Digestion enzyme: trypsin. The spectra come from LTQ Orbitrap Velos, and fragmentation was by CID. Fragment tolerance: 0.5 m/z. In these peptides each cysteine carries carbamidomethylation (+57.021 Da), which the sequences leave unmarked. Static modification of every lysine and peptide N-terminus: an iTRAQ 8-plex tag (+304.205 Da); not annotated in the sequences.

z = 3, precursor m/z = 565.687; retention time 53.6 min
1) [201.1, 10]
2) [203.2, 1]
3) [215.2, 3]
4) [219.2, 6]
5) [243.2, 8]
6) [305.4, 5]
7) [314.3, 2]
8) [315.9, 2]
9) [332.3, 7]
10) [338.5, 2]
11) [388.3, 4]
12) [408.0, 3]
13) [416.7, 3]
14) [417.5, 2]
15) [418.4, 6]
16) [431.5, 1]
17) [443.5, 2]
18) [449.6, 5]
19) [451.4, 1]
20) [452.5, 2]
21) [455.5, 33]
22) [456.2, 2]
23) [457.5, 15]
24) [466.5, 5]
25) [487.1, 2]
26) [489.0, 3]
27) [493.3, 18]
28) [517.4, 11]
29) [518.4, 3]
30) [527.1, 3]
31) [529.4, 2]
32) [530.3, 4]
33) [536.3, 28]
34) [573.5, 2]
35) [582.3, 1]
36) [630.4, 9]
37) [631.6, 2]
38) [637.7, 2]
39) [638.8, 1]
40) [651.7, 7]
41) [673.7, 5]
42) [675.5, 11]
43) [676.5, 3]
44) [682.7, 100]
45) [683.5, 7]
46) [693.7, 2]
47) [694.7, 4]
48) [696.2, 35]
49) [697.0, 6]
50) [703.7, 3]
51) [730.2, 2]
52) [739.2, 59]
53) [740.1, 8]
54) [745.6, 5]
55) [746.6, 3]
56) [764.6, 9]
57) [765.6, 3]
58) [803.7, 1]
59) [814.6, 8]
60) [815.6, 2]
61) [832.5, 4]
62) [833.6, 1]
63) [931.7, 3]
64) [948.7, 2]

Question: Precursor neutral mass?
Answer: The calculation (m/z − 1.00728) × 3 returns 1694.039 Da.

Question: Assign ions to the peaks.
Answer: {"y2 +EA": 219.2, "y3 +L": 332.3, "y4 +K": 764.6, "b1 +I": 418.4, "b2 +V": 517.4, "b4 +LD": 745.6, "b5 +S": 832.5, "b6 +V": 931.7, "b6^2+": 466.5, "b7^2+ +K": 682.7, "b8^2+ +L": 739.2, "y2-H2O": 201.1, "y3-H2O": 314.3, "b5-H2O": 814.6, "b6-H2O^2+": 457.5, "b3 or y9-H2O^2+": 630.4, "b2 M+1": 518.4, "y4 M+1": 765.6, "b5-H2O M+1": 815.6, "b5 M+1": 833.6}

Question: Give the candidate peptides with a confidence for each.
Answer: IVLDSVKLEA - 99%

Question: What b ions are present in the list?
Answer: b1, b2, b4, b5, b6, b7 and b8.

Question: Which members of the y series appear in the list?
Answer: y2, y3 and y4.

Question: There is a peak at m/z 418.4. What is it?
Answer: The ion observed at m/z 418.4 is b1. It represents the first residue (I), charge 1+.